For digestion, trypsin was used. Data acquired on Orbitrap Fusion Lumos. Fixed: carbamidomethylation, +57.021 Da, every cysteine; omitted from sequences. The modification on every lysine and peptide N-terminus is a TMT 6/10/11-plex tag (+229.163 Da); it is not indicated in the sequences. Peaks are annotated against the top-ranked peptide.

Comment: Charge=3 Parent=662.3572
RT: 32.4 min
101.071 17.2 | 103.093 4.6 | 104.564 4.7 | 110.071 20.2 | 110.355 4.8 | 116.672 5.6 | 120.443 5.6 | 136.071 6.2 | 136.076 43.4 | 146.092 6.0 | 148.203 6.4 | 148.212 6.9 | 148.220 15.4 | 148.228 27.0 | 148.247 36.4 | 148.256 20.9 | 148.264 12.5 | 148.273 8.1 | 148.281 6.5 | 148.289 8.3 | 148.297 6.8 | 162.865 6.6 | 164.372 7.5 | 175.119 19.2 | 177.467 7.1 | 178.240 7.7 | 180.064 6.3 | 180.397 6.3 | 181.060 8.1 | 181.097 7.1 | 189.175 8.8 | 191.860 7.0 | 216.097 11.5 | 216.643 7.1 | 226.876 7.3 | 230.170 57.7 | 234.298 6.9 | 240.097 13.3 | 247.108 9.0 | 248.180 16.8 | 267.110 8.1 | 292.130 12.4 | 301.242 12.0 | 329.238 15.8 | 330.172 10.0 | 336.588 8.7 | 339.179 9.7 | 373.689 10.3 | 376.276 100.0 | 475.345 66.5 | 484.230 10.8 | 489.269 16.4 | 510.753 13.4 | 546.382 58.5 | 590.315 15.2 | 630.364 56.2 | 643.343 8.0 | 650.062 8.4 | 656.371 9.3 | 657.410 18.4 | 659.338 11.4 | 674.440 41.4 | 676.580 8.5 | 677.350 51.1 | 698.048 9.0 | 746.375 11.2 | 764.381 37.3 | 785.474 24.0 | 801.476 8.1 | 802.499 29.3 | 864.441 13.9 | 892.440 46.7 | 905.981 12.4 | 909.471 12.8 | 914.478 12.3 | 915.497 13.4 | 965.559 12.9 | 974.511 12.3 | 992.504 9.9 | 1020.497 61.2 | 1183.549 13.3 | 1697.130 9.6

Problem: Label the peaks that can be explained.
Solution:
y1 376.276
y2 475.345
y3 546.382
y4 674.440
y5 802.499
y6 965.559
b1 329.238
b2 489.269
b3 590.315
b4 677.350
b5 764.381
b6 892.440
b7 1020.497
y4-NH3 657.410
y5-NH3 785.474
b4-H2O 659.338
b5-H2O 746.375
a1 301.242
a6 864.441
a7 992.504
internal-SQ 216.097
internal-QY 292.130
imm. Q 101.071
imm. Y 136.076
intact tag 230.170

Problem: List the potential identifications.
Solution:
* VCTSSQQYQQAVK (very high, 99%)

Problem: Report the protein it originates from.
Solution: Periplakin (PPL, A0ABI7WEE3), residues 802 to 814.

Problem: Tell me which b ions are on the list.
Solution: b1, b2, b3, b4, b5, b6 and b7.